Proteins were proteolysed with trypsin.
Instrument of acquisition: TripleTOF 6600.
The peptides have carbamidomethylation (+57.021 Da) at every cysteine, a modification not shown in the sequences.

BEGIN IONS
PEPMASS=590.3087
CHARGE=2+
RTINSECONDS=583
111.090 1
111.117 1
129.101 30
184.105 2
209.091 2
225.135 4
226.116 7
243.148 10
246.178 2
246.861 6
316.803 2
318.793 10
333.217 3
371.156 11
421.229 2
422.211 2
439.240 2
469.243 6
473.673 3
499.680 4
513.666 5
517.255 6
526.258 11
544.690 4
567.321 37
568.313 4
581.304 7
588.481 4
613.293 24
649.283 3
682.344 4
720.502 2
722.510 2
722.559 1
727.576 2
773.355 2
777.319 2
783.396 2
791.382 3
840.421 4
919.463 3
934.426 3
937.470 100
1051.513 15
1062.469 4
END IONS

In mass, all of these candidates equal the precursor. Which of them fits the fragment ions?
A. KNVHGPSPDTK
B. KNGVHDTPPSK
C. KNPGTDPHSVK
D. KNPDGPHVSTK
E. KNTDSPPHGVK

C: KNPGTDPHSVK. b and y ions with a match: 6 for A, 6 for B, 14 for C, 7 for D and 8 for E.

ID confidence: 99%
Identified fragments:
y(9)	937.470
y(5)	567.321
y(1)-H2O	129.101
b(6)	613.293
y(10)	1051.513
int. PGTD	371.156
y(10)(2+)	526.258
b(2)	243.148
b(2)-NH3	226.116
precursor-H2O(2+)	581.304
b(10)(2+)	517.255
y(9)(2+)	469.243
b(2)-H2O	225.135
y(8)	840.421
y(6)	682.344
y(9)-H2O	919.463
y(3)	333.217
b(9)	934.426
y(2)	246.178
y(7)	783.396